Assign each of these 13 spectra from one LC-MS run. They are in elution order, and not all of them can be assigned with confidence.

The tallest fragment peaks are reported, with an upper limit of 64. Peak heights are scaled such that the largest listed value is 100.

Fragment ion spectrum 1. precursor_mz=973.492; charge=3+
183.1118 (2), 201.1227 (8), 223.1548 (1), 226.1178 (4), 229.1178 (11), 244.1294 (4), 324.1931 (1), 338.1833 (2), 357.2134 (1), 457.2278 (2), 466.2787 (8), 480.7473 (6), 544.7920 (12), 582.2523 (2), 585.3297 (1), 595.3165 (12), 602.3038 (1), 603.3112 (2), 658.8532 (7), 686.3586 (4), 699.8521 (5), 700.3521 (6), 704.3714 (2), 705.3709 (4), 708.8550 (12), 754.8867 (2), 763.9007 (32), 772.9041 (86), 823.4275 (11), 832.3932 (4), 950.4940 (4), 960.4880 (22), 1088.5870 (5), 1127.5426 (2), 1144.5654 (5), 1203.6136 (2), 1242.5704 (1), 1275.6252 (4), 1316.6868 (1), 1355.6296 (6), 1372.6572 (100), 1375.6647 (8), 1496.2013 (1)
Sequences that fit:
  DQLQNSLNTWTKERDQPLNSLNFR as its M+1 isotope, probability 40%
Peak labels:
mz,ion
544.7920,y9++
582.2523,b5-NH3
602.3038,y10++
1088.5870,y9
1203.6136,y10

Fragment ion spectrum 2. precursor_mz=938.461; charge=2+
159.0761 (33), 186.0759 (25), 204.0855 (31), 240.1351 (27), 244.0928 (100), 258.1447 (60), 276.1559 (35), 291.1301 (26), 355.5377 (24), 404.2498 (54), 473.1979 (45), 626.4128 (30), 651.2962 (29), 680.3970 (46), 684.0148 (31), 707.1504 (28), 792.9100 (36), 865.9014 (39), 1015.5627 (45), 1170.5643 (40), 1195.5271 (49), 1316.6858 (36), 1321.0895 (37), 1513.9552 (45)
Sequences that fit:
  SADQASKQTYDYLKEK as its M+1 isotope, probability 90%
Modifications: none
Peak labels:
mz,ion
159.0761,b2
244.0928,int. DQ
258.1447,y2-H2O
276.1559,y2
404.2498,y3
473.1979,b5
680.3970,y5
1170.5643,y9-NH3
1195.5271,b11

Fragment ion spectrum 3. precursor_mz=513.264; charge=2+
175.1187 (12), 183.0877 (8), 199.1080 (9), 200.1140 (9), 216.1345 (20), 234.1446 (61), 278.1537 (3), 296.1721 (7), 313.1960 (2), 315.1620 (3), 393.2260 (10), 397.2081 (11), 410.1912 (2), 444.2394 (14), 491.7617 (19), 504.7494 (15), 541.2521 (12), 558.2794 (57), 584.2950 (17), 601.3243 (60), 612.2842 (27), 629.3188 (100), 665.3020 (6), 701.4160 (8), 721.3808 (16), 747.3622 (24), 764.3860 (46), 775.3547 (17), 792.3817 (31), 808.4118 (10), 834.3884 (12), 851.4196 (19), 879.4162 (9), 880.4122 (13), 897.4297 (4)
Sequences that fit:
  (+43.01)-RLMNAYSK, probability 90%
Modifications: carbamylation on the N-terminus
Peak labels:
mz,ion
200.1140,b1
216.1345,y2-H2O
234.1446,y2
296.1721,b2-NH3
313.1960,b2
315.1620,b5++
397.2081,y3
444.2394,b3
504.7494,precursor-NH3++
541.2521,b4-NH3
558.2794,b4
601.3243,a5
629.3188,b5
764.3860,a6
775.3547,b6-NH3
792.3817,b6
851.4196,a7
879.4162,b7

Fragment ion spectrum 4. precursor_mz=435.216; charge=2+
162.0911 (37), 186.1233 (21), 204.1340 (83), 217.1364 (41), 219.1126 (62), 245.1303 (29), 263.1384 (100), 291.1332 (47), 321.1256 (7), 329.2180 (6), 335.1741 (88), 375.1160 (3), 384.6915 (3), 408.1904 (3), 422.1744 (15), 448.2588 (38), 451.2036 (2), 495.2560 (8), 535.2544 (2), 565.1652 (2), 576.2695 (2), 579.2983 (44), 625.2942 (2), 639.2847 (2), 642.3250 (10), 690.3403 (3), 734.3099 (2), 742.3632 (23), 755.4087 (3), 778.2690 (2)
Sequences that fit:
  (+26.02)-TYMIMGK, probability 90%
Modifications: an acetaldehyde adduct on the N-terminus
Peak labels:
mz,ion
186.1233,y2-H2O
204.1340,y2
217.1364,int. MI-CO
245.1303,int. MI
263.1384,a2
291.1332,b2
335.1741,y3
422.1744,b3
448.2588,y4
535.2544,b4
579.2983,y5
742.3632,y6

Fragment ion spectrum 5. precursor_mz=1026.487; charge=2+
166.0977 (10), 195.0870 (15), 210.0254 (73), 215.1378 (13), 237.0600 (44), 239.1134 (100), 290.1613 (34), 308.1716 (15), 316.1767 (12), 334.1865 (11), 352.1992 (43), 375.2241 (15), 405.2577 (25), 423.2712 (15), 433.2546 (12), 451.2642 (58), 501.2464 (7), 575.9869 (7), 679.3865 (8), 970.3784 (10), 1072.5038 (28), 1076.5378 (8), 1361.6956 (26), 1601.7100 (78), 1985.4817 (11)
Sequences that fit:
  HTIVPESTDGNGPDWAKDL, probability 90%
Modifications: none | Peptide ends: one end was not made by the enzyme
Peak labels:
mz,ion
215.1378,int. TI
239.1134,b2
334.1865,b3-H2O
352.1992,b3
375.2241,y3
423.2712,a4
433.2546,b4-H2O
451.2642,b4
501.2464,int. DWAK
1072.5038,y10
1601.7100,y15

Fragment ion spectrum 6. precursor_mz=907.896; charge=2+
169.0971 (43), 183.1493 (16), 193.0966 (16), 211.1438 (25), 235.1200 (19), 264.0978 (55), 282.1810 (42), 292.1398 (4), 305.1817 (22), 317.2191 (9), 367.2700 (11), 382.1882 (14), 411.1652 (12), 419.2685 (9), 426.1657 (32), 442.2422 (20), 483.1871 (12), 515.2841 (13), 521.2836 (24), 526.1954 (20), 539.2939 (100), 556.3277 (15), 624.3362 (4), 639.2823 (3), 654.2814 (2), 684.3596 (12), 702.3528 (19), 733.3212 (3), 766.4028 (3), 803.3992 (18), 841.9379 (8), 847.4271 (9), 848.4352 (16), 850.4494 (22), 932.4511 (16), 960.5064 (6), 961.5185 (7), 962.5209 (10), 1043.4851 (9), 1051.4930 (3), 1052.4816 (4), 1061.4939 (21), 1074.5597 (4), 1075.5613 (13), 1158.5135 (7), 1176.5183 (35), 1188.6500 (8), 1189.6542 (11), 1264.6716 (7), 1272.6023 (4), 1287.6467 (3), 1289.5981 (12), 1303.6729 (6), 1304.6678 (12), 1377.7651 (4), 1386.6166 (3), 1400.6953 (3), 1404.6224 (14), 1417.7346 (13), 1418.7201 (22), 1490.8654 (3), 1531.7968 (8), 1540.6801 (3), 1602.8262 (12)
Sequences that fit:
  (+43.01)-GYFDLDEETYPHGTK, probability 85%
Modifications: carbamylation on the N-terminus
Peak labels:
mz,ion
235.1200,int. PH
264.0978,b2
292.1398,int. PHG
305.1817,y3
411.1652,b3
426.1657,int. YFD
442.2422,y4
521.2836,y5-H2O
526.1954,b4
539.2939,y5
639.2823,b5
684.3596,y6-H2O
702.3528,y6
803.3992,y7
932.4511,y8
1043.4851,y9-H2O
1061.4939,y9
1158.5135,y10-H2O
1176.5183,y10
1289.5981,y11
1386.6166,y12-H2O
1404.6224,y12

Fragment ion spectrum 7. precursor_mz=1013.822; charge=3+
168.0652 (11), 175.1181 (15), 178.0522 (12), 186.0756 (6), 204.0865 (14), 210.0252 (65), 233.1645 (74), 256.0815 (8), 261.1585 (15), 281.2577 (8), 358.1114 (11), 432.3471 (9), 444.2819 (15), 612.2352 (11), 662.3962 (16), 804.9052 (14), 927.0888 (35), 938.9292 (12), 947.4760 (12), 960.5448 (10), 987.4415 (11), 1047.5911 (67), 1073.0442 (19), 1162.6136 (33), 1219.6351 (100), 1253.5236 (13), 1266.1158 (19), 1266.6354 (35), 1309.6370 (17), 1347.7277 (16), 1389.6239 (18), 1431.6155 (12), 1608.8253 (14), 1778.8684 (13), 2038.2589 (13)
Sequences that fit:
  FLC(+57.02)SGGSADHIDAVTC(+57.02)KGDSGGALFLLNR as its M+1 isotope, probability 90%
Modifications: carbamidomethylation on C3 and carbamidomethylation on C16
Peak labels:
mz,ion
175.1181,y1
233.1645,a2
261.1585,b2
662.3962,y5
804.9052,y15++
938.9292,b18++
947.4760,y18++
960.5448,y9
1047.5911,y10
1162.6136,y11
1219.6351,y12
1266.1158,y25++
1309.6370,y26++
1347.7277,y13
1389.6239,y27++
1608.8253,y15

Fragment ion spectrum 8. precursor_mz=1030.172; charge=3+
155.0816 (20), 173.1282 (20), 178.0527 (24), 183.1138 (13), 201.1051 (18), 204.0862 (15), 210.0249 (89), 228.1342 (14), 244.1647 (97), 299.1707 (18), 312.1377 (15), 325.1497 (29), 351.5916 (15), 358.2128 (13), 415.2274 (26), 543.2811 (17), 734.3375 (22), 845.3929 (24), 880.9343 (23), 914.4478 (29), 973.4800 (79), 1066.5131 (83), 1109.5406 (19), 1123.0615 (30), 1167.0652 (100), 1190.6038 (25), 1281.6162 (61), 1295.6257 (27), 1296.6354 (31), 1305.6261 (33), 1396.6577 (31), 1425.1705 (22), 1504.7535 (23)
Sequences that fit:
  AAVGPMTESLGEGQGQAAKDYIEELQGNPK, probability 90%
Modifications: none | Peptide ends: one end was not made by the enzyme
Peak labels:
mz,ion
155.0816,int. GP
228.1342,int. AVG
244.1647,y2
299.1707,b4
358.2128,y3
415.2274,y4
543.2811,y5
880.9343,y16++
914.4478,y8
973.4800,y18++
1066.5131,y20++
1123.0615,y21++
1190.6038,y10
1281.6162,y24++
1305.6261,y11
1504.7535,y13

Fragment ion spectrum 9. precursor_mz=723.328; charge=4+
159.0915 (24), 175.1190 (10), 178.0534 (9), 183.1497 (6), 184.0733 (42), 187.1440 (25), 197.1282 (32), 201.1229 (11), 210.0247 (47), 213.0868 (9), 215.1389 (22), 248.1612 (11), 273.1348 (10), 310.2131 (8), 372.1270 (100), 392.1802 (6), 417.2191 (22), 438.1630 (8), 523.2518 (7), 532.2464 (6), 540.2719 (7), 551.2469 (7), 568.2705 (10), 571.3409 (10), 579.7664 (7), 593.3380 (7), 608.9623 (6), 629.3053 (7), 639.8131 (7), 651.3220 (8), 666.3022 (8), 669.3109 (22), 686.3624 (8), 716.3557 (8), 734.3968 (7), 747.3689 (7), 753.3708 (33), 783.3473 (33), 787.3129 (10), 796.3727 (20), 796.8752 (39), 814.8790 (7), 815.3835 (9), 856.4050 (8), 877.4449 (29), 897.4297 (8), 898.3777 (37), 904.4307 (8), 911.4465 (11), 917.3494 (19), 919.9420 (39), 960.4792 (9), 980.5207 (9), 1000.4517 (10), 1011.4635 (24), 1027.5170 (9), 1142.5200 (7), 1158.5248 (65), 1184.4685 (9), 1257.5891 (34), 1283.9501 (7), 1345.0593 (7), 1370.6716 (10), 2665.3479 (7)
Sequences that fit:
  NWGEGWGFMPDGNALVFIDNHDNQR as its M+1 isotope, probability 98%
Modifications: none
Peak labels:
mz,ion
159.0915,imm W
175.1190,y1
273.1348,a2
392.1802,y6++
417.2191,y3
532.2464,y4
568.2705,int. PDGNAL
579.7664,y9++
608.9623,y16+++
629.3053,y10++
669.3109,y5
783.3473,y6
787.3129,b7
898.3777,y7
904.4307,y16-NH3++
917.3494,b8-NH3
1011.4635,y8
1158.5248,y9
1257.5891,y10
1370.6716,y11

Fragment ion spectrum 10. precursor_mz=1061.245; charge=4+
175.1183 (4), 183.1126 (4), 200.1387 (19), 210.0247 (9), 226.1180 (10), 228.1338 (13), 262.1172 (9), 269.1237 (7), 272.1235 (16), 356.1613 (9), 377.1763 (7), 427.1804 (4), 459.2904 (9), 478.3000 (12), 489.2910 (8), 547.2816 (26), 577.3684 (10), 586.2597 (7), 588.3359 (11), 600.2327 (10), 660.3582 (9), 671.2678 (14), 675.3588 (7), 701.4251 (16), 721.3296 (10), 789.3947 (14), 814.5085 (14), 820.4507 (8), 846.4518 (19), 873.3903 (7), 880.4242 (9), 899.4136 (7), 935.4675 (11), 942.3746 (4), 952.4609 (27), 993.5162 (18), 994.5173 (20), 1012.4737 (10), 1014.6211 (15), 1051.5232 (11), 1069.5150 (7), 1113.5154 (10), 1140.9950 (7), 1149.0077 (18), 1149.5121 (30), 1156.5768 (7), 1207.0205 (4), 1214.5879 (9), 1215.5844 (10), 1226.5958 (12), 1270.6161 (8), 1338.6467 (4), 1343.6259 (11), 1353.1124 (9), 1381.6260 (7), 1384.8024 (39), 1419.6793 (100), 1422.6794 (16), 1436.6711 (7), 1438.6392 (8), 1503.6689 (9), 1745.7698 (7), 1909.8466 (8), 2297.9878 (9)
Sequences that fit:
  GTQGFNILTGEFVDHVLDPQYYGGQC(+57.02)EYVYNGEWRK as its M+2 isotope, probability 80%
  GTQGFN(+0.98)ILTGEFVDHVLDPQYYGGQC(+57.02)EYVYNGEWRK as its M+1 isotope, probability 5%
Peak labels, taking the likeliest candidate:
mz,ion
269.1237,b3-H2O
489.2910,y3
675.3588,y5
789.3947,y6
873.3903,y14++
952.4609,y7
1012.4737,b19-NH3++
1051.5232,y8
1149.0077,y18++
1149.5121,y18++ isotope
1214.5879,y9
1215.5844,y9 isotope
1343.6259,y10
1438.6392,y23++
1503.6689,y11
1745.7698,y14

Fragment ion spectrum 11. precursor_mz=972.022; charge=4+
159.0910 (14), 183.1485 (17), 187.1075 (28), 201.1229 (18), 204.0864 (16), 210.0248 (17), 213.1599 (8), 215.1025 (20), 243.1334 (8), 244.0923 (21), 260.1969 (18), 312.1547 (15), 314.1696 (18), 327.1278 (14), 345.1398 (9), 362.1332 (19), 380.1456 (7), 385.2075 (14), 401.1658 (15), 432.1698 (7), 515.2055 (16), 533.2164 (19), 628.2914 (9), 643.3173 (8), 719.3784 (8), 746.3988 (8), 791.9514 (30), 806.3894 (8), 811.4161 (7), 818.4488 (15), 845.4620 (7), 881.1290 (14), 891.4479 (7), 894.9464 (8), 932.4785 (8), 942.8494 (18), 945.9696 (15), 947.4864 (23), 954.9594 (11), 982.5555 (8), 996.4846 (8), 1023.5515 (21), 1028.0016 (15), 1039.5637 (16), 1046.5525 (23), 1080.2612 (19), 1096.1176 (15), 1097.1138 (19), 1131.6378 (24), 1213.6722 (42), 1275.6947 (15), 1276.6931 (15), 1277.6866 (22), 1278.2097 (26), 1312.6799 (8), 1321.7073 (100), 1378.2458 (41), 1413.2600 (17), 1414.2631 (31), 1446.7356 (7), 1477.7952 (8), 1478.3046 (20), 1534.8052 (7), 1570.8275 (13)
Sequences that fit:
  STQDTIVALEALSEYALNRPQPPITKVEVQFTAPR as its M+2 isotope, probability 90%
Modifications: none
Peak labels:
mz,ion
314.1696,int. ALE
327.1278,int. TQD-H2O
345.1398,int. TQD
362.1332,int. SEY-H2O
380.1456,int. SEY
385.2075,int. ALEA
432.1698,b4
515.2055,b5-H2O
533.2164,b5
628.2914,b6-H2O
719.3784,y6
791.9514,y14++
818.4488,y7
881.1290,y23+++
947.4864,y8
982.5555,y17++
1039.5637,y18++
1046.5525,y9
1096.1176,y19++
1131.6378,y20++
1275.6947,y11
1276.6931,y11 isotope
1277.6866,y22++
1413.2600,y25++
1477.7952,y26++
1478.3046,y26++ isotope

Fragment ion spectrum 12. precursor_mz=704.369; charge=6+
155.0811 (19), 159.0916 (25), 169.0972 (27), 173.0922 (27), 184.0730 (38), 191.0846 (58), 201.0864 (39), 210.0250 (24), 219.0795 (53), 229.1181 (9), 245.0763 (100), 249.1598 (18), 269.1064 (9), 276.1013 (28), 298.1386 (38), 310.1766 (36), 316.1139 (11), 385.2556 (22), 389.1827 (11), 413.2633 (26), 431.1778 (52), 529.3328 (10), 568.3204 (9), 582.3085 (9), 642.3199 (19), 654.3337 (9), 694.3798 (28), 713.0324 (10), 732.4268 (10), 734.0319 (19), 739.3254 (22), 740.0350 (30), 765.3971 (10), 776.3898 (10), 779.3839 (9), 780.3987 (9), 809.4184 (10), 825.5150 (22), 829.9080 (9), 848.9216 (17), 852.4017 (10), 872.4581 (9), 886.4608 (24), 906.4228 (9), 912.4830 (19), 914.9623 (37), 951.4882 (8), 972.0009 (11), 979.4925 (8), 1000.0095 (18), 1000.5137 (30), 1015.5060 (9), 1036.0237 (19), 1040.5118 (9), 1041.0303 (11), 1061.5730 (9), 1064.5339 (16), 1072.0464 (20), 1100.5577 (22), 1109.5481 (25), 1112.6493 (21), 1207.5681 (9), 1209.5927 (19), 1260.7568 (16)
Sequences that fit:
  M(+15.99)AGLGLYGHYVRPHVGTYLDEAITSIKVYLDKVLPAED as its M+1 isotope, probability 60%
Peak labels:
mz,ion
155.0811,b2-CH4SO
191.0846,a2
219.0795,b2
245.0763,y2-H2O
276.1013,b3
298.1386,int. PAE
316.1139,y3-H2O
389.1827,b4
431.1778,y4
776.3898,b14-NH3++
779.3839,b8
886.4608,y8
1015.5060,b10-CH4SO
1100.5577,b20-NH3++

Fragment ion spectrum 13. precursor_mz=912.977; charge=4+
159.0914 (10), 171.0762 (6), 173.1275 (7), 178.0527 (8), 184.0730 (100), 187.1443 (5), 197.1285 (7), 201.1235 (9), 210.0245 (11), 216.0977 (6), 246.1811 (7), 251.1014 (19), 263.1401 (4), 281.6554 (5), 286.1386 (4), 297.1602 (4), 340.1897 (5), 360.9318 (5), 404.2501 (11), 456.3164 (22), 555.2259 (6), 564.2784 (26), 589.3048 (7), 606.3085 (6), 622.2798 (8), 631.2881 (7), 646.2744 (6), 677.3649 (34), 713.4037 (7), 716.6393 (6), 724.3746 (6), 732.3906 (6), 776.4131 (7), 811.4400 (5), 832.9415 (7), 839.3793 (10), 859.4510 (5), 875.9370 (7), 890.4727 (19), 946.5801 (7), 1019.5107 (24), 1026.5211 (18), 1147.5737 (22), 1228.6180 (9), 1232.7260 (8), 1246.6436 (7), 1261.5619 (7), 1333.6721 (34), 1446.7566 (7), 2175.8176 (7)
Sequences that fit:
  QSSTWLTAYVVKVFAMSSTLISVQENVLC(+57.02)SAVK as its M+2 isotope, probability 90%
Modifications: carbamidomethylation on C29
Peak labels:
mz,ion
159.0914,imm W
216.0977,b2
246.1811,y2
404.2501,y4
564.2784,y5
677.3649,y6
732.3906,b13++
832.9415,b15-NH3++
890.4727,y8
1019.5107,y9
1147.5737,y10
1228.6180,y11-H2O
1246.6436,y11
1333.6721,y12
1446.7566,y13

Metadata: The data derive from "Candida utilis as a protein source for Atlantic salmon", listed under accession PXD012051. Sample from Salmo salar. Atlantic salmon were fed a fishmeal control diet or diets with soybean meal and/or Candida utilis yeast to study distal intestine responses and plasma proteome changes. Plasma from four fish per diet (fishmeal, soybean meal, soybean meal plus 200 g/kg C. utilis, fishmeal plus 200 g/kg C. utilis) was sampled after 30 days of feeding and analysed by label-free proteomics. Conditions of this sample: material: blood plasma. Digestion of the proteins employed trypsin. Acquisition was done on Q Exactive.